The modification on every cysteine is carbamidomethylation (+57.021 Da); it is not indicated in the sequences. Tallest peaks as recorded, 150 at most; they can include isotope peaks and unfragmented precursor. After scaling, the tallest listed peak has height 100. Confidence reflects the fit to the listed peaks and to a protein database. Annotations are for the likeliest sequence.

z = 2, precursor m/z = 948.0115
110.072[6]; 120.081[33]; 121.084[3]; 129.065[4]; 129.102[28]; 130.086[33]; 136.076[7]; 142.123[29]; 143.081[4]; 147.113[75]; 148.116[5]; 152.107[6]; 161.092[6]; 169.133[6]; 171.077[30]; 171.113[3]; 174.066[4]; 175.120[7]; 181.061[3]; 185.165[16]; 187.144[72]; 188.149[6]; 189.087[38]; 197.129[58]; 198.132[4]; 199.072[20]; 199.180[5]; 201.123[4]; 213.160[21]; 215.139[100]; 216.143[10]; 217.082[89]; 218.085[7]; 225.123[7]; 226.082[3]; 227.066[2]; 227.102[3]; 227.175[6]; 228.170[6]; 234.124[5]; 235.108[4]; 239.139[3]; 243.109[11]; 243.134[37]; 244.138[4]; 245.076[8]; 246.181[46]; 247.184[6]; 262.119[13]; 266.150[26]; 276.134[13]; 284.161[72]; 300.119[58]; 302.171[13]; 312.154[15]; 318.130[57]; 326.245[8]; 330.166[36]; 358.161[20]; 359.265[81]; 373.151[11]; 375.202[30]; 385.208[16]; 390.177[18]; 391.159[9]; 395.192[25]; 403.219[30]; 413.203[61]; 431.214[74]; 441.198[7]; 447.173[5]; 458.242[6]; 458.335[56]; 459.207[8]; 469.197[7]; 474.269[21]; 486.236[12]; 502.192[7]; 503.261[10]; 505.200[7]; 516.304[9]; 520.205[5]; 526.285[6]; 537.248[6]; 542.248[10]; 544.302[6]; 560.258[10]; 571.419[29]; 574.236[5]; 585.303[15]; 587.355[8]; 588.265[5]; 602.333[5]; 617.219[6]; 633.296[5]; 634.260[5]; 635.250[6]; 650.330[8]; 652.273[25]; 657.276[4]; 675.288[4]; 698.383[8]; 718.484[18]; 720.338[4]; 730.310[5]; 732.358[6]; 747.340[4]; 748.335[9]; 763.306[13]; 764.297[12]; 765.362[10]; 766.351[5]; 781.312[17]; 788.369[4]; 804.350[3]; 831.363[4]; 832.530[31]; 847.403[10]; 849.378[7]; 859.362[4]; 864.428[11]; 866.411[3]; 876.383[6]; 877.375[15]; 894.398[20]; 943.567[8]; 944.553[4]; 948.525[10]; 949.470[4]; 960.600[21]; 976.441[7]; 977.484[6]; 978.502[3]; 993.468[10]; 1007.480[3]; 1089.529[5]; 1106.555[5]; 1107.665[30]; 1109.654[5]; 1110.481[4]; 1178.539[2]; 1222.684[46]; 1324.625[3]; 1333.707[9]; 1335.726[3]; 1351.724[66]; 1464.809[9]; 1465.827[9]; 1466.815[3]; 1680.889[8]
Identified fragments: 147.113 (y(1)), 246.181 (y(2)), 359.265 (y(3)), 458.335 (y(4)), 571.419 (y(5)), 718.484 (y(6)), 832.530 (y(7)), 1107.665 (y(9)), 1222.684 (y(10)), 1351.724 (y(11)), 1464.809 (y(12)), 1680.889 (y(14)), 215.139 (b(2)), 302.171 (b(3)), 431.214 (b(4)), 544.302 (b(5)), 788.369 (b(7)), 129.102 (y(1)-H2O), 130.086 (y(1)-NH3), 228.170 (y(2)-H2O), 943.567 (y(8)-NH3), 1333.707 (y(11)-H2O), 197.129 (b(2)-H2O), 284.161 (b(3)-H2O), 413.203 (b(4)-H2O), 526.285 (b(5)-H2O), 187.144 (a(2)), 403.219 (a(4)), 516.304 (a(5)), 161.092 (internal TS-CO), 171.077 (internal TS-H2O), 185.165 (internal LV-CO), 189.087 (internal TS), 199.072 (internal SE-H2O), 213.160 (internal LV), 217.082 (internal SE), 225.123 (internal EI-H2O), 227.066 (internal ED-H2O), 234.124 (internal NF-CO), 243.109 (internal QN), 243.134 (internal EI), 245.076 (internal ED), 262.119 (internal NF), 276.134 (internal FQ), 300.119 (internal TSE-H2O), 312.154 (internal SEI-H2O), 318.130 (internal TSE), 326.245 (internal LVL), 330.166 (internal SEI), 358.161 (internal IED), 375.202 (internal NFL), 390.177 (internal FQN), 391.159 (internal DFQ), 459.207 (internal SEIE), 474.269 (internal NFLV), 503.261 (internal QNFL), 520.205 (internal EDFQ), 537.248 (internal FQNF), 120.081 (immonium F), 121.084 (immonium F iso1), 148.116 (y(1) iso1), 188.149 (a(2) iso1), 198.132 (b(2)-H2O iso1), 216.143 (b(2) iso1), 218.085 (internal SE iso1), 244.138 (internal EI iso1), 247.184 (y(2) iso1)
First choice: ITSEIEDFQNFLVLVK [near certain]
Mass error: -0.2 ppm
Explained intensity: 73%
Cleavages seen: 13 of 15
Measured neutral mass: 1894.008 Da
Order not shown by the fragments: I1-T2, F8-Q9

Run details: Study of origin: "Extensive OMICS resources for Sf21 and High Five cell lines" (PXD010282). The study covers Spodoptera frugiperda and Trichoplusia ni. The protease here was trypsin. The peak lists were processed by MaxQuant, which moves fragments of known charge to their 1+ m/z.